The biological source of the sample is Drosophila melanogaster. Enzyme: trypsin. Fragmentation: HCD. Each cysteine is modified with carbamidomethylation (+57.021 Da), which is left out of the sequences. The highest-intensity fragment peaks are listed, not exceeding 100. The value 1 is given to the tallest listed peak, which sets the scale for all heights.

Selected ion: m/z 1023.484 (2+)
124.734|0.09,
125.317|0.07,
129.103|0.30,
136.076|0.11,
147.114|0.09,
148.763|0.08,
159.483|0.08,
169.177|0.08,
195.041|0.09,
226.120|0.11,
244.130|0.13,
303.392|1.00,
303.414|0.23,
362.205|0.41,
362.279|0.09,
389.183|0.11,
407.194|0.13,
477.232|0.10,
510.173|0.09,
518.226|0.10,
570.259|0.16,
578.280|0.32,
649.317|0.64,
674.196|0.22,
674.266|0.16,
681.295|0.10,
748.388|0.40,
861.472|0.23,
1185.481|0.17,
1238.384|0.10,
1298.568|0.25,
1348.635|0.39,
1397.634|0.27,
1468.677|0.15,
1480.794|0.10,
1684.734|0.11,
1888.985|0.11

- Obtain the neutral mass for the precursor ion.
  2044.953 Da, the result of (m/z minus 1.00728) times 2.

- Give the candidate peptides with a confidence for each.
  KDYYQGNNSDIVATDSQK
Confidence: very strong

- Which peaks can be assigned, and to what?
  y1: 147.114
y3: 362.205
y4: 477.232
y5: 578.280
y6: 649.317
y7: 748.388
y8: 861.472
y13: 1348.635
b2: 244.130
b3: 407.194
b4: 570.259
b10: 1185.481
b11: 1298.568
b12: 1397.634
b13: 1468.677
y1-H2O: 129.103
b2-H2O: 226.120
b3-H2O: 389.183
b5-NH3: 681.295
imm. Y: 136.076